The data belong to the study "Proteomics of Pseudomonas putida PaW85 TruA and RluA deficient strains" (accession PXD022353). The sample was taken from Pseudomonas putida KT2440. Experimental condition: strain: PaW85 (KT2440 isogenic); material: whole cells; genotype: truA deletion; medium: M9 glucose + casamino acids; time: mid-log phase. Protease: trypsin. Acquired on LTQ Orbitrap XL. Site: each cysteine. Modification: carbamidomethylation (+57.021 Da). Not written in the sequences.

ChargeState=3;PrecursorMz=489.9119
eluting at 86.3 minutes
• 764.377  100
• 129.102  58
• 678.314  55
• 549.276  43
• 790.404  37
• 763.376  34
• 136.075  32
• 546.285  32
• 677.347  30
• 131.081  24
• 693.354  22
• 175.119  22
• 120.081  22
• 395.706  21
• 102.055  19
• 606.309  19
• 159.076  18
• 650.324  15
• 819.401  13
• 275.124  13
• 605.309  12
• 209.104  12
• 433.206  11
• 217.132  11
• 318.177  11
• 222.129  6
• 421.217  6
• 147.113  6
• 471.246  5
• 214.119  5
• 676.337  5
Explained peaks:
102.055	immonium E
120.081	immonium F
129.102	y(1)-H2O+
136.075	immonium Y
147.113	y(1)+
318.177	y(3)+
395.706	y(7)++
421.217	b(3)+
433.206	y(4)+
546.285	y(5)+
549.276	b(4)+
650.324	a(5)+
678.314	b(5)+
693.354	y(6)+
790.404	y(7)+
Peptide call: RYTQEPFLDNGK (firm)
Theoretical neutral mass: 1466.7154 Da; Intensity explained: 54%; Bond coverage: 8 of 11; Taxon: Pseudomonas putida; Measured neutral mass: 1466.714 Da; Residues the ladder does not order: R1-T3, N10-G11